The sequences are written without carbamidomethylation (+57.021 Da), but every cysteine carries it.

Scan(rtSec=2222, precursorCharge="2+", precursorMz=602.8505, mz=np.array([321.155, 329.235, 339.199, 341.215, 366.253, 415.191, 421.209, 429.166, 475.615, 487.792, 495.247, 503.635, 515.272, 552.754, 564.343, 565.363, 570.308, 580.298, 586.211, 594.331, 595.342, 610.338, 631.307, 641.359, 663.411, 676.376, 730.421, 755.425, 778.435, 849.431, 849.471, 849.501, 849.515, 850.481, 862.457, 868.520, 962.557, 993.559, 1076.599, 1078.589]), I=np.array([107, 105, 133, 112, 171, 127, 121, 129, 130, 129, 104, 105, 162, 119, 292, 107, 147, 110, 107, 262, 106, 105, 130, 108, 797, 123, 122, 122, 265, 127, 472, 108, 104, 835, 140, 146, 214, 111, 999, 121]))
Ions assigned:
| m/z | ion |
|---|---|
| 1076.60 | y10 |
| 663.41 | y5 |
| 849.47 | y7 |
| 564.34 | y4 |
| 778.44 | y6 |
| 594.33 | parent-NH3++ |
| 962.56 | y8 |
| 339.20 | b4-NH3 |
| 641.36 | b7 |
| 321.16 | y2-NH3 |
| 849.52 | b9-H2O |
Likeliest peptide: KGGIADVLLYR (confident)
Modifications: none
Theoretical neutral mass: 1203.6976 Da
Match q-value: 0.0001

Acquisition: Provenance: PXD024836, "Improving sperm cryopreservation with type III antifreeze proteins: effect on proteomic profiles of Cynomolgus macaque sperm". Sample details: organism: Macaca fascicularis; material: sperm. Protease used: trypsin. Note that the instrument was timsTOF Pro.